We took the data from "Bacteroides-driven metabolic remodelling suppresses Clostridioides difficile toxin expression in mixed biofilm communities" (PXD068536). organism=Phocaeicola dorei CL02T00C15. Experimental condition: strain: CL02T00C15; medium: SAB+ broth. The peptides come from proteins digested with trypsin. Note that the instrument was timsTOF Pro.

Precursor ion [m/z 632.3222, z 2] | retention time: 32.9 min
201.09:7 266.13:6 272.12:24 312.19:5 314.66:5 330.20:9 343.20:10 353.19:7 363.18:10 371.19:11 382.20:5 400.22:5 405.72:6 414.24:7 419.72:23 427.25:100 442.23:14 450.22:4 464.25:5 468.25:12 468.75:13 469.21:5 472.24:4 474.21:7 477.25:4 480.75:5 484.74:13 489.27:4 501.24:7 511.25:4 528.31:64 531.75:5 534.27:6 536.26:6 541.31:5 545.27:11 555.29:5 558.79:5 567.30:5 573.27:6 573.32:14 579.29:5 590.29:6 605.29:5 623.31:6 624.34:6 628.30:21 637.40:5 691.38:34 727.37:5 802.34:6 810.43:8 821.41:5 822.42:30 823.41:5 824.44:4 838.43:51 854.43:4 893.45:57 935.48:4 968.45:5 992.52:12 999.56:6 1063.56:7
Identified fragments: b2 (201.09); b3 (272.12); a4 (343.20); b4 (371.19); y4-NH3 (414.24); b5 (442.23); y5 (528.31); b6 (573.27); parent-H2O^2+ (623.31); y6 (691.38); y7 (822.42); y8 (893.45); y9 (992.52); y10 (1063.56)
Putative peptide: AEAVAMYPGVQK [99%]
Mods: none; Formula: C56H90N14O17S; Calculated mass: 1262.6329 Da; Mass error: -2.4 ppm; Share of listed intensity explained: 37%; Bond coverage: 6 of 11; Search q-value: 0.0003; Protein match: Small ribosomal subunit protein bS20 (rpsT, A0A076IXQ1); Location: 42-53; Species: Phocaeicola dorei